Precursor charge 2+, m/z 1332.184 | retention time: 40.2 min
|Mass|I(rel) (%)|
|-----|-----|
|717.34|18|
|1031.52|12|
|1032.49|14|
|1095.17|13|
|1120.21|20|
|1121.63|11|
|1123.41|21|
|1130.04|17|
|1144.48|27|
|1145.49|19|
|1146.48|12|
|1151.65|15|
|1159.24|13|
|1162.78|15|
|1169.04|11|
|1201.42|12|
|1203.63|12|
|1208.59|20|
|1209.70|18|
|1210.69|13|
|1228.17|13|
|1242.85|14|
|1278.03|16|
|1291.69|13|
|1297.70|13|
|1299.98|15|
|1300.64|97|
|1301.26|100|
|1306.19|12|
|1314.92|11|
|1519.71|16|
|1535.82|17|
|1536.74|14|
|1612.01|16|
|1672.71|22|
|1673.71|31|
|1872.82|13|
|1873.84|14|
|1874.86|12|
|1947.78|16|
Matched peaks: 717.34 y7 | 1031.52 y10 | 1144.48 y11 | 1535.82 y14 | 1672.71 y15 | 1872.82 y17 | 1123.41 y21^2 | 1291.69 b12 | 1519.71 b14 | 1208.59 b23^2 | 1145.49 y11+i | 1536.74 y14+i | 1873.84 y17+i
Potential peptides:
- SM(ox)IASTAITVHYLDLSLNPSGEVTK: 0.90
Modified residues: oxidation on M2
Bonds covered: 9 of 24
Source protein: CD166 antigen (ALCAM, A0A9L0TGI1)
Organism: Equus caballus
Neutral mass: 2662.353 Da
Order not fixed by the main ion series: S1-A4, S5-I8, T9-V10, L13-D14, S16-N18, P19-V23, T24-K25

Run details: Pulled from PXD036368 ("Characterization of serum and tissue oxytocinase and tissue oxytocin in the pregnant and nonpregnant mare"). Origin (species): Equus caballus. Cleaved with trypsin. MS instrument: Orbitrap Fusion. Fragments were measured at unit resolution, so match them within 0.5 m/z.